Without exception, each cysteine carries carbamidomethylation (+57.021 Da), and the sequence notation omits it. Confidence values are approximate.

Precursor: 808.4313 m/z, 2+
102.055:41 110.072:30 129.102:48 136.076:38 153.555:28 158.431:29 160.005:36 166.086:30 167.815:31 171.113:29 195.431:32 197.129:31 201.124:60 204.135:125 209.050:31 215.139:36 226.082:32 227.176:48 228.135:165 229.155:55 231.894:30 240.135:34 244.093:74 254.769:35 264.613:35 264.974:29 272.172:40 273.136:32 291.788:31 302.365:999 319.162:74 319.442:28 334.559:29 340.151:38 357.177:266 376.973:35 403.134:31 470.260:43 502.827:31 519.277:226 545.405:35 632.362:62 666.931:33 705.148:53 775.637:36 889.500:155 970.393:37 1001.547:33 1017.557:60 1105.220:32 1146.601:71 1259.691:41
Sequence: INELEQSGLITVDGK
Estimated confidence: firm
Other candidates: -
Mods: none
Elemental formula: C69H118N18O26
Monoisotopic mass: 1614.8465 Da
Precursor error: +1.0 ppm
Explained intensity: 38%
Bonds covered: 9 of 14
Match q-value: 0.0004
Measured neutral mass: 1614.848 Da
Termini: one end was not made by the enzyme
Order not fixed by the main ion series: I1-N2, S7-L9, T11-V12, G14-K15
Peak labels: imm E at 102.055 | y1-H2O at 129.102 | y2 at 204.135 | b2 at 228.135 | y3 at 319.162 | b3-NH3 at 340.151 | b3 at 357.177 | b4 at 470.260 | y5 at 519.277 | y6 at 632.362 | y9 at 889.500 | y10 at 1017.557 | y11 at 1146.601 | y12 at 1259.691

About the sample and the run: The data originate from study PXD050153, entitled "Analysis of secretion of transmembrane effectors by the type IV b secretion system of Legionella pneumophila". The sample under study is from Legionella pneumophila. Cleavage enzyme: trypsin. Fragmentation by HCD; spectra measured on Q Exactive.